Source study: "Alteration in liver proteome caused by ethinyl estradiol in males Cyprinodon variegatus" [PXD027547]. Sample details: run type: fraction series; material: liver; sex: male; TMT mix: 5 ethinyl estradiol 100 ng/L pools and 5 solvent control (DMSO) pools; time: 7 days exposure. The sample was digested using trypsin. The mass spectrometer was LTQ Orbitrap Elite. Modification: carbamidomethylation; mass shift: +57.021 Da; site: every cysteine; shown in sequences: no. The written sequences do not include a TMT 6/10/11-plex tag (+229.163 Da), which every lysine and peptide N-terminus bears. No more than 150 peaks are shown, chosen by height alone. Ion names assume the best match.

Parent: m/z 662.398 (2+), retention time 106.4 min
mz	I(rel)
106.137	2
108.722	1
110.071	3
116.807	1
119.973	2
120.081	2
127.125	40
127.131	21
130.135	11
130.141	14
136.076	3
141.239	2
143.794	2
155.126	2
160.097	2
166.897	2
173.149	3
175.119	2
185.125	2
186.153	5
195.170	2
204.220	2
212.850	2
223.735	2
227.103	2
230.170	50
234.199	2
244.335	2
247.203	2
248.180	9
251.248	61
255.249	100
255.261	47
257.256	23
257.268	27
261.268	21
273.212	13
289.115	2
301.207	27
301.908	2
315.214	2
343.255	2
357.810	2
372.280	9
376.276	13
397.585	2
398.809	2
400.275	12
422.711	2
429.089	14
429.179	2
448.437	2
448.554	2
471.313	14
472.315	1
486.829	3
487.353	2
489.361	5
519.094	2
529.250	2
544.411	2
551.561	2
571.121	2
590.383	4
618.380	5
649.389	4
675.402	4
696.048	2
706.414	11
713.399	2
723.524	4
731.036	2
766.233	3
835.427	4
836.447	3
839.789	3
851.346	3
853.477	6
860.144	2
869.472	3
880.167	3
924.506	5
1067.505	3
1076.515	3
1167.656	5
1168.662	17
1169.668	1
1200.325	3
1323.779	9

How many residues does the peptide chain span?
Its length is 8 residues.

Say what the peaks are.
- y1 +K, 376.28
- y2 +I, 489.36
- y3 +C, 649.39
- y4 +G, 706.41
- y5 +F, 853.48
- b1 +A, 301.21
- b2 +V, 400.28
- b3 +A, 471.31
- b4 +F, 618.38
- b5 +G, 675.40
- b6 +C, 835.43
- y5-NH3, 836.45
- a1, 273.21
- a2, 372.28
- a4, 590.38
- p, 1323.78
- imm(F), 120.08
- cleaved tag, 230.17
- reporter, 127.13
- reporter, 127.13
- reporter, 130.14
- reporter, 130.14
- b3 13C, 472.32

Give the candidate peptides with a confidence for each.
AVAFGCIK
Reliability: high

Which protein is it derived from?
Arginine--tRNA ligase, cytoplasmic (A0A3Q2DE16), residues 497 to 504.

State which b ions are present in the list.
b1, b2, b3, b4, b5 and b6.